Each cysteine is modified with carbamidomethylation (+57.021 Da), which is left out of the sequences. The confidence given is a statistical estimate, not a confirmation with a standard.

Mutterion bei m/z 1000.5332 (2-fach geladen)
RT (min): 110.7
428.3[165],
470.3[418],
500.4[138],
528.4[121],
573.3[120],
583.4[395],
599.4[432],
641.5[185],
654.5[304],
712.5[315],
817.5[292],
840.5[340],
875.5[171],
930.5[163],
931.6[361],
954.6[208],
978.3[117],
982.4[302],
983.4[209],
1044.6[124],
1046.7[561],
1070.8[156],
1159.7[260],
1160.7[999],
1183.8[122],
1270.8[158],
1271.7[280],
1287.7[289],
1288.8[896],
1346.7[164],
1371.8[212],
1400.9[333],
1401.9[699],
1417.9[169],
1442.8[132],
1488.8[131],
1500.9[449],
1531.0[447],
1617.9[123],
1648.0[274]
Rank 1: LHLGHAWDTTLQDIITR[Label:13C(6)15N(4)]
Match probability: 0.65
Other contenders: HLNM[Oxidation]ATESGISLRINVTK (confidence 0.20)
The evidence is split between these peptides.
Observed mass: 1999.052 Da
Labelled peaks, assuming the first: [(1070.8, "y(9)"), (1371.8, "y(11)"), (1442.8, "y(12)"), (875.5, "y(15) 2+"), (930.5, "b(8)"), (1488.8, "b(13)")]

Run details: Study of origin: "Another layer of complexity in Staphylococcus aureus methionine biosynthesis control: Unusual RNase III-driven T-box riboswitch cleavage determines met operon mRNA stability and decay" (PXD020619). Organism: Staphylococcus aureus subsp. aureus str. Newman. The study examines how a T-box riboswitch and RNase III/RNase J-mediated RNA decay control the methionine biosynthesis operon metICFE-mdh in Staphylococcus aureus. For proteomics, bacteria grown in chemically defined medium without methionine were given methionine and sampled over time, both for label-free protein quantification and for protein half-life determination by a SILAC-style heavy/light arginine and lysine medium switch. The digest was prepared with trypsin. The method of fragmentation was CID. Fragment tolerance: 0.5 m/z.